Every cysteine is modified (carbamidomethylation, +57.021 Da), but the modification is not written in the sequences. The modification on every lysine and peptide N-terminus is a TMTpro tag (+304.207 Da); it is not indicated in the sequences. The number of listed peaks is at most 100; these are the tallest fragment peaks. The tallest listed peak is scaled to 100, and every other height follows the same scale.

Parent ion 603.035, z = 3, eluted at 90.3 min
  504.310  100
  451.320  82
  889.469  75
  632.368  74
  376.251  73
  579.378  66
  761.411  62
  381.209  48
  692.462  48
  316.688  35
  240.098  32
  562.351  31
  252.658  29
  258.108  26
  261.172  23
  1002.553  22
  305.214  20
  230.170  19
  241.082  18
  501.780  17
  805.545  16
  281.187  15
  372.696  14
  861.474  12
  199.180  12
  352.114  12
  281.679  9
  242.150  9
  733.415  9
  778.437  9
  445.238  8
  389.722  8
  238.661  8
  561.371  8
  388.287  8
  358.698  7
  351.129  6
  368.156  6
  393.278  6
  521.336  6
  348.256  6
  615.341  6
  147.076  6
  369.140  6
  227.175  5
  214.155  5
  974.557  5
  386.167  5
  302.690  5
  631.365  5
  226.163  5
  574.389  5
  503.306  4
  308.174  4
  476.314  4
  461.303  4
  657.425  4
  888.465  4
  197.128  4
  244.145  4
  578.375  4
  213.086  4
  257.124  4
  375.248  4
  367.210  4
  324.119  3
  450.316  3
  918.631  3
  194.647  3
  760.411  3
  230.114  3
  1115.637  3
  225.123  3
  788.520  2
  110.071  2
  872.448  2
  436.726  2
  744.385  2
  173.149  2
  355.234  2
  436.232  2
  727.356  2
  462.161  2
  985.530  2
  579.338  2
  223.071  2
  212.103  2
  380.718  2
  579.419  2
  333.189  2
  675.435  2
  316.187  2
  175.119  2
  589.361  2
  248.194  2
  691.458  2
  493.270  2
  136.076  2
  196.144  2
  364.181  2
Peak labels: 199.18 int. LL-CO, 214.16 int. QL-CO, 226.16 y1(2+), 227.18 int. LL, 230.11 int. QE-CO, 240.10 int. QE-H2O, 242.15 int. QL, 257.12 int. QQ, 258.11 int. QE, 281.68 y2-NH3(2+), 305.21 whole tag, 348.26 a1, 355.23 int. QLL, 368.16 int. QQE-H2O, 376.25 b1, 386.17 int. QQE, 451.32 y1, 476.31 a2, 504.31 b2, 561.37 y2-H2O, 562.35 y2-NH3, 579.38 y2, 615.34 b3-NH3, 632.37 b3, 675.44 y3-NH3, 692.46 y3, 733.42 a4, 744.39 b4-NH3, 761.41 b4, 788.52 y4-NH3, 805.55 y4, 861.47 a5, 872.45 b5-NH3, 889.47 b5, 918.63 y5, 974.56 a6, 985.53 b6-NH3, 1002.55 b6, 1115.64 b7
Candidates, best first:
  AQQEQLLLQK (99%)
Calculated mass: 1806.0860 Da | Explained intensity: 67% | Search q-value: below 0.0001 | Protein match: PALM2-AKAP2 fusion protein (PALM2AKAP2, Q9Y2D5) | Organism: Homo sapiens | Measured neutral mass: 1806.083 Da | Residues whose order the peaks leave open: none

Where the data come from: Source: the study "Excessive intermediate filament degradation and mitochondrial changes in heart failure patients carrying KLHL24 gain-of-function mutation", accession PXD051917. The sample was taken from Homo sapiens. The proteins underwent trypsin digestion. The spectra come from Orbitrap Exploris 480, and fragmentation was by HCD.